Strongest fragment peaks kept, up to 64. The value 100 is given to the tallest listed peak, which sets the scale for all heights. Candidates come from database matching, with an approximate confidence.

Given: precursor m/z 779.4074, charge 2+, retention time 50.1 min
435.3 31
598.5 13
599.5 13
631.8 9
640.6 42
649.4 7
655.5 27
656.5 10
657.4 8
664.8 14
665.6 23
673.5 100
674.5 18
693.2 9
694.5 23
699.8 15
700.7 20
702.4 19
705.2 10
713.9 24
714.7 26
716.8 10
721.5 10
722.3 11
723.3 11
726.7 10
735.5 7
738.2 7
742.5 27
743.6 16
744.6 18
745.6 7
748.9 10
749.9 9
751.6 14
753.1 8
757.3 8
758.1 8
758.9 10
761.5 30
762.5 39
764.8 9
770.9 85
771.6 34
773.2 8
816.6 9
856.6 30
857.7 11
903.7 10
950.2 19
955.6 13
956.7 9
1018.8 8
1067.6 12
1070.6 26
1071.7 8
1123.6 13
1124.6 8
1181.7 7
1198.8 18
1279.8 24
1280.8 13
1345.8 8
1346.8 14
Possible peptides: {"VIFQDVNSGYRFL": "99%"}
Chemical formula: C73H108N18O20 | Calculated monoisotopic mass: 1556.7987 Da | Error: +1.0 ppm | Explained intensity: 50% | Bonds covered: 10 of 12 | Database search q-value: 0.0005 | Taxon: Bacillus subtilis | Neutral mass: 1556.800 Da
Peaks accounted for:
435.3 y3
598.5 y4
655.5 y5
742.5 y6
856.6 y7
955.6 y8
1070.6 y9
1198.8 y10
1345.8 y11
673.5 y11^2
702.4 b6
816.6 b7
1123.6 b10
1279.8 b11
640.6 b11^2
1181.7 y10-NH3
770.9 p-H2O^2
656.5 y5 13C
743.6 y6 13C
857.7 y7 13C
956.7 y8 13C
1071.7 y9 13C
1124.6 b10 13C
1280.8 b11 13C

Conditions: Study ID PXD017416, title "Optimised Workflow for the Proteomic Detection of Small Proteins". Origin (species): Bacillus subtilis subsp. subtilis str. 168. Conditions of this sample: strain: 168 trp+; material: cells (intracellular proteins); extract: Lys-C digest; method: LTQ Orbitrap Elite, CID. The spectra were recorded with CID fragmentation. Low-resolution MS/MS; allow 0.5 m/z on fragment masses.